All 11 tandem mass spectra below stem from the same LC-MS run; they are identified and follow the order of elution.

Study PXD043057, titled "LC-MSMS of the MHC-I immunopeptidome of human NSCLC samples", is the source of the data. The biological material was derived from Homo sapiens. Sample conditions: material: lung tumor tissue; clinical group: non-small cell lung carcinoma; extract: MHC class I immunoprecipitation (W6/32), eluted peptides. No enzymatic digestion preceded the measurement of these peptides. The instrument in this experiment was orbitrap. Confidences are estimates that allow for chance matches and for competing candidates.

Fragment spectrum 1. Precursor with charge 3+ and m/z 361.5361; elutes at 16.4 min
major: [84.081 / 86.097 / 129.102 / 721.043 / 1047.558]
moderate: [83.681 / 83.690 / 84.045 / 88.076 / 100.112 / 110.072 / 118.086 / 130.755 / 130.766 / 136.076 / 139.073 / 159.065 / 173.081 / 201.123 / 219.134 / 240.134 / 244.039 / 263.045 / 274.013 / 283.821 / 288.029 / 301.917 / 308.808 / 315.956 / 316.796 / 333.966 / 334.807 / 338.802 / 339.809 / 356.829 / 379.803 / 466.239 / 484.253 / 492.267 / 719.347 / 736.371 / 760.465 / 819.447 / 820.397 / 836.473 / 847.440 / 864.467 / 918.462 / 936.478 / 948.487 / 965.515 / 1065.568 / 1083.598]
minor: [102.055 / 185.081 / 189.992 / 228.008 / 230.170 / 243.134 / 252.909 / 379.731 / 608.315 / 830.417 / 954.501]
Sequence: KQDKVQHTV
Est. probability: 99%
Observed mass: 1081.586 Da
Peak labels: 84.045 is imm Q-NH3, 84.081 is imm K-NH3, 110.072 is imm H, 118.086 is y1, 201.123 is y2-H2O, 219.134 is y2, 240.134 is b2-NH3, 466.239 is y4-H2O, 484.253 is y4, 836.473 is a7, 847.440 is b7-NH3, 864.467 is b7, 948.487 is b8-NH3, 954.501 is y8, 965.515 is b8

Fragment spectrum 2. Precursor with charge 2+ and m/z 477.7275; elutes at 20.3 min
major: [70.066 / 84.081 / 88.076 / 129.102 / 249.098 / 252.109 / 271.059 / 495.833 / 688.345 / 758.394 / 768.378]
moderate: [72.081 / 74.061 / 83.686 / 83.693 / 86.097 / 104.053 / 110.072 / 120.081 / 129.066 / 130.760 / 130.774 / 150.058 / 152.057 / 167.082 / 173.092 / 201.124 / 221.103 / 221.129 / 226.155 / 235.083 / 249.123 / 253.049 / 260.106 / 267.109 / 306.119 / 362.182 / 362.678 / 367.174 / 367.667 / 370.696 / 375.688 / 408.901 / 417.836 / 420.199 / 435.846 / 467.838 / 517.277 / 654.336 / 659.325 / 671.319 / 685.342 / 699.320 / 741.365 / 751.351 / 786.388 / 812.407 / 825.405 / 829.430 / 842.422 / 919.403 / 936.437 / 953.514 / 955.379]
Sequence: EHGPKGAQM
Est. probability: 90%
Observed mass: 953.440 Da
Peak labels: 70.066 is imm P, 84.081 is imm K-NH3, 104.053 is imm M, 110.072 is imm H, 150.058 is y1, 249.098 is b2-H2O, 260.106 is y2-H2O, 267.109 is b2, 306.119 is b3-H2O, 659.325 is b7-H2O, 671.319 is y7-NH3, 688.345 is y7, 825.405 is y8

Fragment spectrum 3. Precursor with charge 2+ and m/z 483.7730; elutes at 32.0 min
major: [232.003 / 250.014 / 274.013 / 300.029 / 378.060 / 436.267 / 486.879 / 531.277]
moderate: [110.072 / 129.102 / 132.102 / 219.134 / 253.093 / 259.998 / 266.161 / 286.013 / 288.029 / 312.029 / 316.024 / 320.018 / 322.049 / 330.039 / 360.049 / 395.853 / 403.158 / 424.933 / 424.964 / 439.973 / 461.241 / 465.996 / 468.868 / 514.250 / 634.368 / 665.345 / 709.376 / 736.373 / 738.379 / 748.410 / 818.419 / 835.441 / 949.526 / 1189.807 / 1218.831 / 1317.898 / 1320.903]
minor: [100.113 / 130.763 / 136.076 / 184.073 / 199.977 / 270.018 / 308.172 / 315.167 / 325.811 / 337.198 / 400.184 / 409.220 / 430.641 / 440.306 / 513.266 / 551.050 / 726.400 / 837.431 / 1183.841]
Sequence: KHAVPTNSL
Est. probability: 99%
Observed mass: 965.531 Da
Peak labels: 110.072 is imm H, 132.102 is y1, 219.134 is y2, 266.161 is b2, 308.172 is int(HAV), 315.167 is y3-H2O, 337.198 is b3, 400.184 is int(PTNS), 409.220 is b8-H2O++, 436.267 is b4, 513.266 is y5-H2O, 514.250 is y5-NH3, 531.277 is y5, 634.368 is b6, 748.410 is b7, 818.419 is b8-NH3, 835.441 is b8

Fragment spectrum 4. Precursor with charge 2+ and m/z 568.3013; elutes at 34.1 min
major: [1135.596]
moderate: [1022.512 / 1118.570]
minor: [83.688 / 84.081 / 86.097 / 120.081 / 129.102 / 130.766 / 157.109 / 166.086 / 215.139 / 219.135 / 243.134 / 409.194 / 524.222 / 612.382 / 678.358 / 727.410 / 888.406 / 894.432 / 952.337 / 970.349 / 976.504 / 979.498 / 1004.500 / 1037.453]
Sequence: RHDDRPQVL
Est. probability: 90%
Observed mass: 1134.588 Da
Peak labels: 86.097 is imm L/I, 409.194 is b3, 524.222 is b4, 612.382 is y5, 727.410 is y6, 888.406 is b7-NH3, 976.504 is a8, 979.498 is y8, 1004.500 is b8, 1135.596 is parent

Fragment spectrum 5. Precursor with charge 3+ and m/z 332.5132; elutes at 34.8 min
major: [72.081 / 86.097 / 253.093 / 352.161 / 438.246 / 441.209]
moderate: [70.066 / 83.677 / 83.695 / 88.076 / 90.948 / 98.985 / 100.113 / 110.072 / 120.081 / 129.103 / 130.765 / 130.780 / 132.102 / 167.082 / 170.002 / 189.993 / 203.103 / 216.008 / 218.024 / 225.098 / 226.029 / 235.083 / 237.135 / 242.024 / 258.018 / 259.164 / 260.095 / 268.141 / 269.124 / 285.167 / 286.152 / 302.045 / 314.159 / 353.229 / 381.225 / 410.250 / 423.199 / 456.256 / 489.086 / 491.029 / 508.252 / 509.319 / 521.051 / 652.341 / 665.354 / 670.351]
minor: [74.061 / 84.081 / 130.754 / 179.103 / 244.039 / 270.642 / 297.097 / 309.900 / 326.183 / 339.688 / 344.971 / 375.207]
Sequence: ERIGVDHVA
Est. probability: 99%
Observed mass: 994.518 Da
Peak labels: 72.081 is imm V, 86.097 is imm L/I, 110.072 is imm H, 225.098 is int(DH-CO), 237.135 is int(HV), 253.093 is int(DH), 268.141 is b2-H2O, 269.124 is b2-NH3, 270.642 is y5++, 286.152 is b2, 326.183 is y3, 352.161 is int(VDH), 381.225 is b3-H2O, 423.199 is y4-H2O, 438.246 is b4-H2O, 441.209 is y4, 456.256 is b4, 652.341 is b6-H2O, 670.351 is b6

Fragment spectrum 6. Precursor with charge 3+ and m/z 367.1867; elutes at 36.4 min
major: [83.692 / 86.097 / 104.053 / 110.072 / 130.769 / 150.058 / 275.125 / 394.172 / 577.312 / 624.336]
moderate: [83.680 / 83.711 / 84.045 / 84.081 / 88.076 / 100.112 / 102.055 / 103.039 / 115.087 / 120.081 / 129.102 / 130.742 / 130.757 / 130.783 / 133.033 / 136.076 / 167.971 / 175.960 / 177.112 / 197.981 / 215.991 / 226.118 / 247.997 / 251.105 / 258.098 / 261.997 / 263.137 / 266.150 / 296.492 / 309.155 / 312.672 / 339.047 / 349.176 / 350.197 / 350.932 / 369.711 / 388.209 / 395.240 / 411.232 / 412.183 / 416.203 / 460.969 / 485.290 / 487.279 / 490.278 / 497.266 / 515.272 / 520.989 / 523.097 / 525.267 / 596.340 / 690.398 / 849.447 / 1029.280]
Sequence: HHIHVPQTM
Est. probability: 99%
Observed mass: 1098.538 Da
Peak labels: 84.045 is imm Q-NH3, 86.097 is imm L/I, 104.053 is imm M, 110.072 is imm H, 150.058 is y1, 251.105 is y2, 263.137 is b4++, 275.125 is b2, 312.672 is b5++, 388.209 is b3, 487.279 is int(HIHV), 525.267 is b4, 596.340 is a5, 624.336 is b5, 849.447 is b7

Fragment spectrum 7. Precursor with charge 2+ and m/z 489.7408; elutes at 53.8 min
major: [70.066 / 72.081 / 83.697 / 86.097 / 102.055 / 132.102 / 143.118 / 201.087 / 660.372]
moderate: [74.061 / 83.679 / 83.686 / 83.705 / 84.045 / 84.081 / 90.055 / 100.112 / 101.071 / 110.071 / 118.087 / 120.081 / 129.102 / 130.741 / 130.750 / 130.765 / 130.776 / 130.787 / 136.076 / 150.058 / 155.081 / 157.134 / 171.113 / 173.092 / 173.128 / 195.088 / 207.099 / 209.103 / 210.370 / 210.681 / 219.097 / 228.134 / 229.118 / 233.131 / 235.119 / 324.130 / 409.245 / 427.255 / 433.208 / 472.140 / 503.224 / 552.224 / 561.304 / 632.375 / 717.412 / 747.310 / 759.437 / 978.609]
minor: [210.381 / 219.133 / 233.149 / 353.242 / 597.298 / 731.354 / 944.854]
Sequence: GHEPMPPTL
Est. probability: 99%
Observed mass: 977.467 Da
Peak labels: 70.066 is imm P, 74.061 is imm T, 84.045 is imm E-H2O, 86.097 is imm L/I, 102.055 is imm E, 110.071 is imm H, 132.102 is y1, 195.088 is b2, 233.149 is y2, 324.130 is b3, 409.245 is y4-H2O, 427.255 is y4, 552.224 is b5

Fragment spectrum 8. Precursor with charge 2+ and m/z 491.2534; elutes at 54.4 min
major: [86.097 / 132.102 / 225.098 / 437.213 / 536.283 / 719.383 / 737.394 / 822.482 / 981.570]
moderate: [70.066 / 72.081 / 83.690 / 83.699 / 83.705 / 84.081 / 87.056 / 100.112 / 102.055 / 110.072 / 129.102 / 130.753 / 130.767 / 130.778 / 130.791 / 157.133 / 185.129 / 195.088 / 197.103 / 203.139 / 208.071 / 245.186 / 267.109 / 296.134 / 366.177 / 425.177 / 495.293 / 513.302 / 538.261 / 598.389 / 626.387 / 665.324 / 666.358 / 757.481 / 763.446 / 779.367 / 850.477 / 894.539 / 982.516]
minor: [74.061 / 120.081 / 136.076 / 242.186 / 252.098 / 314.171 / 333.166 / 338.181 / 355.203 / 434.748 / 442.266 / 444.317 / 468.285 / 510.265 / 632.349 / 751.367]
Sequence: [Acetyl]-SHVAVENAL
Est. probability: 99%
Observed mass: 980.492 Da
Peak labels: 72.081 is imm V, 86.097 is imm L/I, 87.056 is imm N, 102.055 is a1, 110.072 is imm H, 132.102 is y1, 185.129 is y2-H2O, 203.139 is y2, 267.109 is b2, 333.166 is b6++, 338.181 is a3, 366.177 is b3, 437.213 is b4, 536.283 is b5, 665.324 is b6, 751.367 is a7, 779.367 is b7
Probably co-isolated: SHAEIKAII [z=2] - 225.098 is b2, 245.186 is y2, 296.134 is b3, 425.177 is b4, 444.317 is y4, 538.261 is b5, 666.358 is b6, 737.394 is b7, 757.481 is y7, 850.477 is b8, 894.539 is y8

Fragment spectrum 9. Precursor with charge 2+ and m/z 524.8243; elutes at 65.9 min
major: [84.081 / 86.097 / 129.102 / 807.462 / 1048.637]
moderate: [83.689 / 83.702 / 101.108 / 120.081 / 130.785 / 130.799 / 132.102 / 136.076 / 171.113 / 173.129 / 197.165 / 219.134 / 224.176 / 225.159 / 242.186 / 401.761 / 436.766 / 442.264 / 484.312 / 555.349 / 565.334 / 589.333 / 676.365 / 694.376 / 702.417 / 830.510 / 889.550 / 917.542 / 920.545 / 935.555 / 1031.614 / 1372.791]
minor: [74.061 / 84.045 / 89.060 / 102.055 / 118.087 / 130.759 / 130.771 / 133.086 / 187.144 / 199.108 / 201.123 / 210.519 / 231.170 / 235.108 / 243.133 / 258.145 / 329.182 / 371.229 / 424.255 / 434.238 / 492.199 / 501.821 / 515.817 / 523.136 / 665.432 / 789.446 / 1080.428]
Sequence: KLLEKAFSI
Est. probability: 99%
Observed mass: 1047.634 Da
Peak labels: 84.045 is imm E-H2O, 84.081 is imm K-NH3, 86.097 is imm L/I, 101.108 is a1, 102.055 is imm E, 120.081 is imm F, 132.102 is y1, 201.123 is y2-H2O, 219.134 is y2, 224.176 is b2-H2O, 225.159 is b2-NH3, 242.186 is b2, 329.182 is int(EKA), 371.229 is int(LEK), 434.238 is int(KAFS), 442.264 is int(LEKA), 484.312 is b4, 515.817 is parent-H2O++, 565.334 is y5, 665.432 is b6-H2O, 676.365 is y6-H2O, 694.376 is y6, 789.446 is y7-H2O, 807.462 is y7, 830.510 is b7, 889.550 is a8, 917.542 is b8, 920.545 is y8, 1048.637 is parent

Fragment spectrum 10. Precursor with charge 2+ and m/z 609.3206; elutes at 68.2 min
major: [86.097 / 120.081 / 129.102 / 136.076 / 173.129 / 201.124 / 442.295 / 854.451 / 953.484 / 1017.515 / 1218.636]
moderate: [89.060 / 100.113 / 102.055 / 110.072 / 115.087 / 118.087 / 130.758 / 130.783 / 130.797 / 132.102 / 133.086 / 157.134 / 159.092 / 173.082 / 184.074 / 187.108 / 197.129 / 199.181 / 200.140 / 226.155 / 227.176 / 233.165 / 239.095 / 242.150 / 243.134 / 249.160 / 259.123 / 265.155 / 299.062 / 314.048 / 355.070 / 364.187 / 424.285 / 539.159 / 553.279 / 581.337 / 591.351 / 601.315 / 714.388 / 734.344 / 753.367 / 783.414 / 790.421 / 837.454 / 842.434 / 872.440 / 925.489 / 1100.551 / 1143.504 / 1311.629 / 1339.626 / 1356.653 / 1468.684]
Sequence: SLYAARQYFV
Est. probability: 99%
Observed mass: 1216.627 Da
Peak labels: 86.097 is imm L/I, 118.087 is y1, 120.081 is imm F, 136.076 is imm Y, 173.129 is a2, 201.124 is b2, 265.155 is y2, 364.187 is b3, 783.414 is y6, 790.421 is b7, 854.451 is y7, 925.489 is a8, 953.484 is b8, 1017.515 is y8, 1100.551 is b9

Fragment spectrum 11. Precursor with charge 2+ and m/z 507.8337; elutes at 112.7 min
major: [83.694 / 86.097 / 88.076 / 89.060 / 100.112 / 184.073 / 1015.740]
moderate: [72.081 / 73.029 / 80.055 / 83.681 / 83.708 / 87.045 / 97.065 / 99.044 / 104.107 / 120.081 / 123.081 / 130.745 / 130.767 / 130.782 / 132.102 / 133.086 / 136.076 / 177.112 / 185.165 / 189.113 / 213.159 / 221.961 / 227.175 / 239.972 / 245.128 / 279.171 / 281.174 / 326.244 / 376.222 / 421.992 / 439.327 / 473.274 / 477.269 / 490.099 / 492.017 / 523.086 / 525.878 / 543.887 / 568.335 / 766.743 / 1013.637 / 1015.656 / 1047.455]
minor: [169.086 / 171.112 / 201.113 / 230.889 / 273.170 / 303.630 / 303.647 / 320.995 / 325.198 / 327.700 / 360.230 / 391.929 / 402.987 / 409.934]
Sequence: VLLLVTPFL
Est. probability: 99%
Observed mass: 1013.653 Da
Peak labels: 72.081 is imm V, 86.097 is imm L/I, 120.081 is imm F, 132.102 is y1, 185.165 is a2, 213.159 is b2, 279.171 is y2, 326.244 is b3, 376.222 is y3, 439.327 is b4, 477.269 is y4